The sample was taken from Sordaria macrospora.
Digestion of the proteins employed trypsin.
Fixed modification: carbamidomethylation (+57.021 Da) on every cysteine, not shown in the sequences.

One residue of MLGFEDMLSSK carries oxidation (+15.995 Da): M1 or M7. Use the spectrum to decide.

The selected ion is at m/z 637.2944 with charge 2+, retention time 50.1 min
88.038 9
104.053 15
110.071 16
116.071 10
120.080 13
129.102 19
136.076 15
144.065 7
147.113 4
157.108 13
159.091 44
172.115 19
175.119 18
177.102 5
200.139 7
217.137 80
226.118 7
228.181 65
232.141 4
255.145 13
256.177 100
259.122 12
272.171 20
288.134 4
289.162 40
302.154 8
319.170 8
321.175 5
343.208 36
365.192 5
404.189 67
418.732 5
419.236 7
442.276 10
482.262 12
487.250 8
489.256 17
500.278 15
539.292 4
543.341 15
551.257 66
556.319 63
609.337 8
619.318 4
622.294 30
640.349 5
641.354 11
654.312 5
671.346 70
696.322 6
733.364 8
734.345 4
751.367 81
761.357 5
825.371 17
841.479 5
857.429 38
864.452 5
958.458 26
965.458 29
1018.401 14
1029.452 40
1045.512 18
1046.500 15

Modified at M7: MLGFEDM(+15.99)LSSK. Ion(s) b3 at 302.154, y7 at 825.371 and y9 at 1029.452: match for M7, no match for M1.

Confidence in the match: near certain
Interpreted peaks:
217.137,a2
1029.452,y9
965.458,y9-CH4SO
129.102,y1-H2O
825.371,y7
104.053,Imm-M
120.080,Imm-F
88.038,Imm-D
302.154,b3
696.322,y6
321.175,y3
147.113,y1